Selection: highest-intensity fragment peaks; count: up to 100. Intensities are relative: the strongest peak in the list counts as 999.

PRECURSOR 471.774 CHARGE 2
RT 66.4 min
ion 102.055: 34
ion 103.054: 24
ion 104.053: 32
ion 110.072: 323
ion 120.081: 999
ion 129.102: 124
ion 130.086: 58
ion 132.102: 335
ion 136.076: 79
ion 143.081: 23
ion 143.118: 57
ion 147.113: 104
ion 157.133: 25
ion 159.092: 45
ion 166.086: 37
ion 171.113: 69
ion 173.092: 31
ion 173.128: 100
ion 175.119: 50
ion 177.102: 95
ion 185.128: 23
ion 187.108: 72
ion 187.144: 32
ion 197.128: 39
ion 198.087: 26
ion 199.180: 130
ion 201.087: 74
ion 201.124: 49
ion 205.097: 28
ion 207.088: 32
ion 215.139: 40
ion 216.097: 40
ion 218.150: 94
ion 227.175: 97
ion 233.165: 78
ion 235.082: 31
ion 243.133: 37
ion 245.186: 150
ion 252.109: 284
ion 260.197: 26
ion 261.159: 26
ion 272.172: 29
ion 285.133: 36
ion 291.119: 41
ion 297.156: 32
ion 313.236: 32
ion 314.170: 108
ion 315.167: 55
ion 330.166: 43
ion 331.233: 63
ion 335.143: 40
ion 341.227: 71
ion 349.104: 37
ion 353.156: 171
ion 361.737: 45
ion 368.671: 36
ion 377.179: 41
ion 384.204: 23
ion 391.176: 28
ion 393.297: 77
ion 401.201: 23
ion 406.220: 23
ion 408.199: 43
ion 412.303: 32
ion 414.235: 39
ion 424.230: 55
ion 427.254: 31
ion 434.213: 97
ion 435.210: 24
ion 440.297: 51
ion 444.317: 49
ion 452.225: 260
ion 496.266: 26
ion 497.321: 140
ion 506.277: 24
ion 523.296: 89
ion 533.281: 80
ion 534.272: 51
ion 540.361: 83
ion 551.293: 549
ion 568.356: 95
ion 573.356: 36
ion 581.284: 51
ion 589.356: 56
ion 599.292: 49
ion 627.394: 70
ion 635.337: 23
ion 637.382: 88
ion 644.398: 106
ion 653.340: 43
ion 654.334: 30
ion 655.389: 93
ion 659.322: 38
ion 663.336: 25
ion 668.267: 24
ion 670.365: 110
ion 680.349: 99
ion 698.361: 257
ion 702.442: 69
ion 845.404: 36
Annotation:
132.102,y1
245.186,y2
252.109,b2
353.156,b3
452.225,b4
551.293,b5
698.361,b6
227.175,y2-18
235.082,b2-17
335.143,b3-18
434.213,b4-18
533.281,b5-18
534.272,b5-17
680.349,b6-18
424.230,a4
523.296,a5
670.365,a6
173.128,internal TV-28
198.087,internal NT-18
201.124,internal TV
216.097,internal NT
233.165,internal FI-28
261.159,internal FI
297.156,internal NTV-18
315.167,internal NTV
414.235,internal NTVV
110.072,imm. H
120.081,imm. F
First choice: HNTVVFIL, very high
Formula: C45H71N11O11 | Intensity explained: 55% | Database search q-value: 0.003 | Cleavage: one end was not made by the enzyme | Order taken from the database: H1-N2

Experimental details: The sample under study is from Drosophila melanogaster. Peptides were generated by digestion with trypsin. The spectra come from Q Exactive, and fragmentation was by HCD.